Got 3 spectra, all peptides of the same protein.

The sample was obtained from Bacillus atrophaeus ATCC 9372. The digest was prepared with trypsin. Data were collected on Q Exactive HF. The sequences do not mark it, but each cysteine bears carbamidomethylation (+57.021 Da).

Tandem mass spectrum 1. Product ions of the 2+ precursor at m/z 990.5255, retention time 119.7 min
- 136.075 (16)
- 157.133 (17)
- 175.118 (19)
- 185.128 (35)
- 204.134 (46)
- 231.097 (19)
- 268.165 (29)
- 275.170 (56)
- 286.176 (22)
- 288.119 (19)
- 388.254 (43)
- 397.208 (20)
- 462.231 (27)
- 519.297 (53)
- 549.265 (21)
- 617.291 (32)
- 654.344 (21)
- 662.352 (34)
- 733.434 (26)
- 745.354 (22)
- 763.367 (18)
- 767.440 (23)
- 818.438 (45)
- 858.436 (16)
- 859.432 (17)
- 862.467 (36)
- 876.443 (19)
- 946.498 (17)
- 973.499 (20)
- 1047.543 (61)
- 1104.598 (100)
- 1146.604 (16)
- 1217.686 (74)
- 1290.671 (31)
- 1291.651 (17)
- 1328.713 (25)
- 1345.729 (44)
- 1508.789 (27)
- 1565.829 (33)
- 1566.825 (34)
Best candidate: LATEGYQLIEETIMLAGK
Certainty: confident
Peak assignments: imm(Y) 136.08, a2 157.13, b2 185.13, y2 204.13, int(TE) 231.10, b3-H2O 268.17, y3 275.17, b3 286.18, int(TEG) 288.12, y4 388.25, b4-H2O 397.21, int(GYQL) 462.23, y5 519.30, b6-H2O 617.29, y7 733.43, b7-H2O 745.35, b7 763.37, b8-H2O 858.44, b8-NH3 859.43, y8 862.47, b8 876.44, y9-H2O 973.50, y10 1104.60, y11 1217.69, y12-NH3 1328.71, y12 1345.73, y13 1508.79, y14 1565.83, y14 13C 1566.83

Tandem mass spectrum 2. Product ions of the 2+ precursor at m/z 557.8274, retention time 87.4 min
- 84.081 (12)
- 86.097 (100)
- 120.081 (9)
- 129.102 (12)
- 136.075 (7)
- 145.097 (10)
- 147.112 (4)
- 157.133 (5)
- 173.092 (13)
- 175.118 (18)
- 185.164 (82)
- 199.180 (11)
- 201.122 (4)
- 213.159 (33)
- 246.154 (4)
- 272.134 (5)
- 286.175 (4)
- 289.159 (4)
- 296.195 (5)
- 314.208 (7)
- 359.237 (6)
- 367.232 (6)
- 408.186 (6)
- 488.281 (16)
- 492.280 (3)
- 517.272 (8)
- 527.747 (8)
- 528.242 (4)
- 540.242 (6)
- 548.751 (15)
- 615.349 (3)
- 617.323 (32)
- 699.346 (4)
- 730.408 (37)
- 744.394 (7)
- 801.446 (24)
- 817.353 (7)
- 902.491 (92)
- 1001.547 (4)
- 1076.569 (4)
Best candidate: LVTALEEIAR
Certainty: confident
Peak assignments: imm(L/I) 86.10, int(TA-CO) 145.10, int(TA) 173.09, y1 175.12, a2 185.16, int(VT) 201.12, b2 213.16, y2 246.15, int(TAL) 286.18, b3-H2O 296.20, b3 314.21, y3 359.24, b4-H2O 367.23, y4 488.28, y9-H2O++ 492.28, y5 617.32, y6 730.41, y7 801.45, y8 902.49

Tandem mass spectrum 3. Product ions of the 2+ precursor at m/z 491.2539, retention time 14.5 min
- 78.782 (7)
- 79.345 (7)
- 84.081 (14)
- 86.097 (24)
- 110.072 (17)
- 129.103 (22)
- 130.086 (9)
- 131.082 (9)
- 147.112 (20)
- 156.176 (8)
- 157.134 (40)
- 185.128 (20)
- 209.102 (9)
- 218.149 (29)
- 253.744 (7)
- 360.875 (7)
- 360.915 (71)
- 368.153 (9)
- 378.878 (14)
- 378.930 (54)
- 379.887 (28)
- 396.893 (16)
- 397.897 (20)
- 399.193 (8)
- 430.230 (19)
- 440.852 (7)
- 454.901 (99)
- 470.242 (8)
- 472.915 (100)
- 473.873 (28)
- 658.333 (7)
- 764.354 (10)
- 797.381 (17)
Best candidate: ALTEHPDAK
Certainty: confident
Peak assignments: imm(K-NH3) 84.08, imm(L/I) 86.10, imm(H) 110.07, y1-H2O 129.10, y1-NH3 130.09, y1 147.11, a2 157.13, b2 185.13, y2 218.15, int(TEH) 368.15, y7++ 399.19, y4 430.23, b7 764.35, y7 797.38

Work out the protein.
Arginine decarboxylase (BATR1942_05090, A0ABM5LW50).

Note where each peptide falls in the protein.
ALTEHPDAK (154-162), LATEGYQLIEETIMLAGK (276-293), LVTALEEIAR (375-384).

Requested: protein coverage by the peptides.
Coverage: 37 of 490 residues, 8%.